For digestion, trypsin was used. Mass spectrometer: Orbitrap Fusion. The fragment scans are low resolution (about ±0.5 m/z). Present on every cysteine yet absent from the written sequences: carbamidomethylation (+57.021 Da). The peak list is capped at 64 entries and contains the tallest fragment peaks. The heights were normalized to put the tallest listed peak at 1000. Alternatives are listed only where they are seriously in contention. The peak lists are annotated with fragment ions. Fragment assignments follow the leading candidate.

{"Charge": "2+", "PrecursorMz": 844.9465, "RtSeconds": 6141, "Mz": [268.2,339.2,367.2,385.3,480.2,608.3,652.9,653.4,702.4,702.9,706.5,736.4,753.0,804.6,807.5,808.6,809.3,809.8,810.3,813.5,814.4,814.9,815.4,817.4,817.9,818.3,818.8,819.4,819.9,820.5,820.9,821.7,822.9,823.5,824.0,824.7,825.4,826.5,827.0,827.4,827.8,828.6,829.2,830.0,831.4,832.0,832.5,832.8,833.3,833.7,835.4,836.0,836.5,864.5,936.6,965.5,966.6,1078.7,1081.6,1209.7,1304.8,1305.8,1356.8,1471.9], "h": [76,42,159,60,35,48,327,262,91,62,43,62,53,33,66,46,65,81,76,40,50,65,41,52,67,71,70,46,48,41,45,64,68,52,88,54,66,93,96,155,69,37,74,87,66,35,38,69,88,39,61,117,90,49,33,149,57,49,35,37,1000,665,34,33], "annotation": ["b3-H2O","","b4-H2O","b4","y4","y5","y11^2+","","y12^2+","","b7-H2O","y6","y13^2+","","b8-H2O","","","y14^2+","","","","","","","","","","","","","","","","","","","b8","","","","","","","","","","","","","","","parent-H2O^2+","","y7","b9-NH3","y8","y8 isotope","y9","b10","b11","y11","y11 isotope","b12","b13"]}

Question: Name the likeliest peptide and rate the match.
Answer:
1) ALTVPELTQQQFDAK, probability 99%

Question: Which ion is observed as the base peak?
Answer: Peak at m/z 1304.8, assigned y11: the last 11 residues (PELTQQQFDAK), charge 1+.

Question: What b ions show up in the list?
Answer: b4, b8, b10, b11, b12 and b13.

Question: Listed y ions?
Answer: y4, y5, y6, y7, y8, y9, y11, y12, y13 and y14.

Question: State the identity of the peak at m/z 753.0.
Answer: The ion at m/z 753.0 is y13^2+, corresponding to the last 13 residues (TVPELTQQQFDAK), charge 2+.